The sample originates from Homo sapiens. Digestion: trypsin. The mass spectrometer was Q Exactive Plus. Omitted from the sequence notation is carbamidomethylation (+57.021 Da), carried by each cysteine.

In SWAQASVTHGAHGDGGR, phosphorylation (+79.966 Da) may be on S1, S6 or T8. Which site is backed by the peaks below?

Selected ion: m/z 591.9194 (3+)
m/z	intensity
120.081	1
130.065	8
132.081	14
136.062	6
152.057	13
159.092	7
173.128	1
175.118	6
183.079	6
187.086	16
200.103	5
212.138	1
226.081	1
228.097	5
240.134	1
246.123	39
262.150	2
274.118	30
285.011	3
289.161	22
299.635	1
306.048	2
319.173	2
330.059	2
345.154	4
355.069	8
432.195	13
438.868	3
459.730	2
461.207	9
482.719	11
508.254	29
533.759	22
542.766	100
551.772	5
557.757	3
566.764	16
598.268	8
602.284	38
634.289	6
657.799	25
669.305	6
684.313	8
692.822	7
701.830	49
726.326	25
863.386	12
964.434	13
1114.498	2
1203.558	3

The modification is located at S6, i.e. SWAQAS(+79.97)VTHGAHGDGGR. ion(s): y10^2 at 482.719 and y10 at 964.434 | fits: S6 | does not fit: T8. S6 fits b2 at 274.118 and b3 at 345.154; the alternative, S1, fails to.

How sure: 0.99
Assigned peaks: {"159.092": "imm. W", "175.118": "y1", "200.103": "int AQ", "246.123": "a2", "274.118": "b2", "289.161": "y3", "299.635": "y6^2", "345.154": "b3", "432.195": "y9^2", "461.207": "y5", "482.719": "y10^2", "566.764": "y12-98^2", "598.268": "y6", "602.284": "y13-98^2", "669.305": "y7", "701.830": "y15-98^2", "726.326": "y8", "863.386": "y9", "964.434": "y10", "1203.558": "y13-98"}